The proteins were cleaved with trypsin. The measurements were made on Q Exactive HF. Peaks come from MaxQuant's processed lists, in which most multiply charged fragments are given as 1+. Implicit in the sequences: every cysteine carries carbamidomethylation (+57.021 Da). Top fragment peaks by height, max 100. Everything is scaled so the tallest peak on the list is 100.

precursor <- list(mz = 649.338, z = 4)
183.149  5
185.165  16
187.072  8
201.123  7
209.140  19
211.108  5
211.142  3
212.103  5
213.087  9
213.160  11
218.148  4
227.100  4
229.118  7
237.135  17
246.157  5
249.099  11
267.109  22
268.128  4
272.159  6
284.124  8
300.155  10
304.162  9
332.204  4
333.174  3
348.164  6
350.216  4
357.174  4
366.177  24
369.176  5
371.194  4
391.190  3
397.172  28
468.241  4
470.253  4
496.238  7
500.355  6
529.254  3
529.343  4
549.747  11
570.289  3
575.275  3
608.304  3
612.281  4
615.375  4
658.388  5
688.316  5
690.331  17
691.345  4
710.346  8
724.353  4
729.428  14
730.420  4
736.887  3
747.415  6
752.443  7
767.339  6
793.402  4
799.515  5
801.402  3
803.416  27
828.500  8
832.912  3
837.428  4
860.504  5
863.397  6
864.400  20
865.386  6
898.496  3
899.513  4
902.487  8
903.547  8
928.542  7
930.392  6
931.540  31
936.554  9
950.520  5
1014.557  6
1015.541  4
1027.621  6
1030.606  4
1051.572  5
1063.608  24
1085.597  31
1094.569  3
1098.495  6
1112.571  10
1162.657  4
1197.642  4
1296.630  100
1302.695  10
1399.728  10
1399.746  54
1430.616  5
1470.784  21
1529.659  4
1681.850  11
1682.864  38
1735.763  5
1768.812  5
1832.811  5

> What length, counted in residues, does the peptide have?
26 residues long.

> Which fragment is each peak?
y4 = 500.36; y5 = 615.38; y6 = 752.44; y8 = 936.55; y9 = 1051.57; y12 = 1302.70; y13 = 1399.75; y14 = 1470.78; y15 2+ = 793.40; y16 = 1682.86; y22 2+ = 1112.57; b2 = 229.12; b3 = 300.16; b4 = 371.19; b6 = 570.29; b2-H2O = 211.11; b8-H2O = 710.35; a2 = 201.12; a3 = 272.16; int(PGG) = 212.10; int(PDA) = 284.12; int(LHD) = 366.18

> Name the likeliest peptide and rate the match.
LDAAQAASALPDAPGGHDALHDLLVR - 99%

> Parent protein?
Nucleotidyltransferase (SRIMR7_32370, A0ABY3Z968), residues 224 to 249.

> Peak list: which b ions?
b2, b3, b4 and b6.

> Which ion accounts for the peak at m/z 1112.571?
m/z 1112.571 = y22 2+; the last 22 residues (QAASALPDAPGGHDALHDLLVR), charge 2+.

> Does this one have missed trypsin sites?
None present.